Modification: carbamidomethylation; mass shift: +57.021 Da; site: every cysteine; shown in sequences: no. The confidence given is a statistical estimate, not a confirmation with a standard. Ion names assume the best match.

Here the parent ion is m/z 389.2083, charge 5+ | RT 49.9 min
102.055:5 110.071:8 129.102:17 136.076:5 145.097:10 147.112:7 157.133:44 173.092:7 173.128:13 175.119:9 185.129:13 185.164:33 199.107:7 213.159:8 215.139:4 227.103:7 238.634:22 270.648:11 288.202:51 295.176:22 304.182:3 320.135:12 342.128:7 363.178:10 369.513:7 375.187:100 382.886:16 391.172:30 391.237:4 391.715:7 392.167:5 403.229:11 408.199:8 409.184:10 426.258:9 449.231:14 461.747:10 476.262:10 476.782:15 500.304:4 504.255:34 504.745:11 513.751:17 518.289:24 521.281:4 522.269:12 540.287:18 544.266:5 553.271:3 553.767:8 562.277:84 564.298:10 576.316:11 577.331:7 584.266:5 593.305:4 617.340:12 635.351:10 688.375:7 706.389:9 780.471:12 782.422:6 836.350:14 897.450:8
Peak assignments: a1 at 102.055 | immonium H at 110.071 | internal AI-CO at 157.133 | a2 at 173.092 | y1 at 175.119 | internal AI at 185.129 | internal PE-CO at 199.107 | internal PE at 227.103 | y4++ at 270.648 | y2 at 288.202 | b3-H2O at 320.135 | internal PED at 342.128 | y9+++ at 375.187 | b4-H2O at 391.172 | y6++ at 391.715 | y3 at 403.229 | b4 at 409.184 | y7++ at 449.231 | b5-H2O at 504.255 | y8-H2O++ at 504.745 | y8++ at 513.751 | b5 at 522.269 | y4 at 540.287 | y9-H2O++ at 553.271 | y9-NH3++ at 553.767 | y9++ at 562.277 | internal PEDNK at 584.266 | b6-H2O at 617.340 | b6 at 635.351 | b7-H2O at 688.375 | b7 at 706.389 | y6 at 782.422 | y7 at 897.450
Candidate: EAHAIIAIPEDNKHDLR
Conf.: near certain, 99%
Mods: none; Elemental formula: C84H136N26O27; Calculated monoisotopic mass: 1941.0068 Da; Error: -0.9 ppm; Intensity explained: 64%; Cleavages seen: 12 of 16; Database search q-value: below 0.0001; Stretches of unproven order: E1-A4, N12-K13

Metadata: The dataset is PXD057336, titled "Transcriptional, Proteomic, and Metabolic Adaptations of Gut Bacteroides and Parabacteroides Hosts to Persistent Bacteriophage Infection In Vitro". Peptides were generated by digestion with trypsin. The spectra come from Orbitrap Exploris 480, and fragmentation was by HCD.